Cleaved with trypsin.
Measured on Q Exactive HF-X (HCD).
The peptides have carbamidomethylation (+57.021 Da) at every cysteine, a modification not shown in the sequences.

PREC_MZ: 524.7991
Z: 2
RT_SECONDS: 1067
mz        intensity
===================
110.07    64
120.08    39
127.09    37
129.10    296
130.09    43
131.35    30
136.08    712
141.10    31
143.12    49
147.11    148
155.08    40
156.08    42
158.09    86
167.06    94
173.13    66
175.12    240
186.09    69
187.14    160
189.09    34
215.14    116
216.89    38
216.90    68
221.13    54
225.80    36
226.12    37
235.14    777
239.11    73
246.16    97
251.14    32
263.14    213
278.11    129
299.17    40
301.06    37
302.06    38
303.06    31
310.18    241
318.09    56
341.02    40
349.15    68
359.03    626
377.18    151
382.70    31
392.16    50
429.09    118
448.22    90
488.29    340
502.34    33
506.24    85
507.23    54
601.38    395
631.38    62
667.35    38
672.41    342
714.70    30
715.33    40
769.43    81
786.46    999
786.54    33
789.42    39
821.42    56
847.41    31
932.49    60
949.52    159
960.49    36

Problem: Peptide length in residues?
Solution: Residue count: 8.

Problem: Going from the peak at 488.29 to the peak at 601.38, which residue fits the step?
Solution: The distance between the peaks is 113.09, which fits the residue mass of leucine or isoleucine (L/I), 113.08.

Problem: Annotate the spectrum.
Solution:
175.12 → y1+ +R
246.16 → y2+ +A
488.29 → y3+ +K[+114.0429]
601.38 → y4+ +I
672.41 → y5+ +A
786.46 → y6+ +N
949.52 → y7+ +Y
263.14 → b2+ +VY
377.18 → b3+ +N
448.22 → b4+ +A
158.09 → y1-NH3+
769.43 → y6-NH3+
932.49 → y7-NH3+
235.14 → a2+
186.09 → NA internal
278.11 → YN internal
299.17 → NAI internal
349.15 → YNA internal
136.08 → immonium Y

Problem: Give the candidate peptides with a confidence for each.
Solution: VYNAIK[+114.0429]AR
Conf.: 99%

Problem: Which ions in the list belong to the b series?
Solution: b2, b3 and b4.

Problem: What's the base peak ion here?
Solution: The ion observed at m/z 786.46 is y6+. It represents the last 6 residues (NAIKAR), charge 1+.

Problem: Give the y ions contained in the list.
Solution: y1, y2, y3, y4, y5, y6 and y7.

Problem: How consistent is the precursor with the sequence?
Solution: Since the calculated m/z is 524.7985, the error works out to +1.1 ppm.